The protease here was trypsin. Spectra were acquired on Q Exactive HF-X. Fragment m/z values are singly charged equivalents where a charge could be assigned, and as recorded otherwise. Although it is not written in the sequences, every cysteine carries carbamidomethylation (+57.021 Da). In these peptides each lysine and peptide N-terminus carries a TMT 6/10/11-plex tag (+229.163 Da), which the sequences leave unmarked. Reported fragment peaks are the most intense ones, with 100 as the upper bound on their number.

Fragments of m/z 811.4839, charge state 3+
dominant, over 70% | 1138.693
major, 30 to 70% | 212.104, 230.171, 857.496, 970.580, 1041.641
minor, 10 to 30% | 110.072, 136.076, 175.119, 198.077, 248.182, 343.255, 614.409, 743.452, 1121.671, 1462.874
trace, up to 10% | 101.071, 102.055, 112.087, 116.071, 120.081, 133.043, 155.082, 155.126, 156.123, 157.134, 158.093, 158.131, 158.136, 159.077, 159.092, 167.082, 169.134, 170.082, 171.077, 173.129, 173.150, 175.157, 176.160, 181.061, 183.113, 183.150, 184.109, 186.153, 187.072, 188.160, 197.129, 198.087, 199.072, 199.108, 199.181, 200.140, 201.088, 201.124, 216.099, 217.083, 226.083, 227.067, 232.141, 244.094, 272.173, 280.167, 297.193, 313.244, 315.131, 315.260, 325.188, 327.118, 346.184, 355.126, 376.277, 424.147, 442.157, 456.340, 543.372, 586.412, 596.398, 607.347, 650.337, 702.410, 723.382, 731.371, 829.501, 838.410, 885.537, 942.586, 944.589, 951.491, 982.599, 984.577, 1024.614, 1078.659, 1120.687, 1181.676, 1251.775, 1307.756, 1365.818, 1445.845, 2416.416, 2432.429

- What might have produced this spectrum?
    ILSAENIPNLPPGGGLAGKR [99%]

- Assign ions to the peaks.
  175.119 is y1 | 944.589 is y8 | 1041.641 is y9 | 1138.693 is y10 | 1251.775 is y11 | 1365.818 is y12 | 1462.874 is y13 | 343.255 is b1 | 456.340 is b2 | 543.372 is b3 | 614.409 is b4 | 743.452 is b5 | 857.496 is b6 | 970.580 is b7 | 1181.676 is b9 | 158.093 is y1-NH3 | 1024.614 is y9-NH3 | 1121.671 is y10-NH3 | 1445.845 is y13-NH3 | 596.398 is b4-H2O | 315.260 is a1 | 586.412 is a4 | 829.501 is a6 | 942.586 is a7 | 155.082 is PG internal | 159.077 is SA internal | 173.129 is LS-CO internal | 183.113 is LS-H2O internal | 184.109 is PN-CO internal | 201.088 is AE internal | 201.124 is LS internal | 212.104 is PN internal | 216.099 is EN-CO internal | 226.083 is EN-H2O internal | 244.094 is EN internal | 315.131 is AEN internal | 325.188 is NIP internal | 102.055 is imm(E) | 112.087 is imm(R-NH3) | 230.171 is cleaved tag

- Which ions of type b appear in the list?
  b1, b2, b3, b4, b5, b6, b7 and b9.